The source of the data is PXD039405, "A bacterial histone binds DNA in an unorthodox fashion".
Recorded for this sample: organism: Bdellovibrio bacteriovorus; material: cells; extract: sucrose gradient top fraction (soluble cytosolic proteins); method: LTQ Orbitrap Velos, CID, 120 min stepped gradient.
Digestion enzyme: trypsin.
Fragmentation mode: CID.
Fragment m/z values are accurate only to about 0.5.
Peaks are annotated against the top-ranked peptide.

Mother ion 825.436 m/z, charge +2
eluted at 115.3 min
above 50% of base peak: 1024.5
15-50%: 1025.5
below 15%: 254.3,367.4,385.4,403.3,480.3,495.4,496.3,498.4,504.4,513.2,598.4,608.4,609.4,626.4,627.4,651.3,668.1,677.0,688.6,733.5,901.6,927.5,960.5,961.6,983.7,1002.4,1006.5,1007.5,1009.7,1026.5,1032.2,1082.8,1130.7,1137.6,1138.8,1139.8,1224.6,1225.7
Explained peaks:
  1024.5 y9
  1025.5 y9 isotope
  626.4 b6
  1224.6 y11
  1137.6 y10
  733.5 y13^2
  608.4 b6-18
  1225.7 y11 isotope
  513.2 b5
  677.0 y12^2
  1006.5 y9-18
  598.4 a6
  496.3 b5-17
  627.4 b6 isotope
  651.3 y6
  504.4 y5
  495.4 b5-18
  403.3 y4
Call: ALLQSLPFEM[Oxidation]TGAQK [0.99]
Calculated mass: 1648.8494 Da; Bonds covered: 8 of 14; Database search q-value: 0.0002; Taxon: Bdellovibrio bacteriovorus; Neutral mass: 1648.857 Da; Residues the ladder does not order: A1-L2, P7-E9, G12-K15